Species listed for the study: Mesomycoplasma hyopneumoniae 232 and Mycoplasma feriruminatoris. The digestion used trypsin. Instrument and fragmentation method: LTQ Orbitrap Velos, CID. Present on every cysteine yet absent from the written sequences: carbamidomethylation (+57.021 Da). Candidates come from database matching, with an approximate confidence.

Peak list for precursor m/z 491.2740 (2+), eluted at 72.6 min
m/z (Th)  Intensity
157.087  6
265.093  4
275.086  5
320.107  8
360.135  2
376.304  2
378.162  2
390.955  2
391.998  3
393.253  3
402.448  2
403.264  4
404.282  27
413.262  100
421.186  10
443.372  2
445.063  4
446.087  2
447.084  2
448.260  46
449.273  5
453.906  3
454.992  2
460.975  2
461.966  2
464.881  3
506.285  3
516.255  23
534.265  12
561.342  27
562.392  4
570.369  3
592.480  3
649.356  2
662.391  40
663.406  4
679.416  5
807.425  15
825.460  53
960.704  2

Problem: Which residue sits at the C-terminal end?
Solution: Lysine, symbol K.

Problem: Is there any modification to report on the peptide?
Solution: Negative.

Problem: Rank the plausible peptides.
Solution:
  GVYTLPFGK (99%)

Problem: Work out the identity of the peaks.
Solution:
  825.460 y7
  448.260 y4
  662.391 y6
  561.342 y5
  807.425 y7-H2O

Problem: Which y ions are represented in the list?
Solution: y4, y5, y6 and y7.

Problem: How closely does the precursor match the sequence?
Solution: That is an error of +0.3 ppm, since the calculated m/z is 491.2738.

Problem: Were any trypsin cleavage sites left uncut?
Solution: No, none.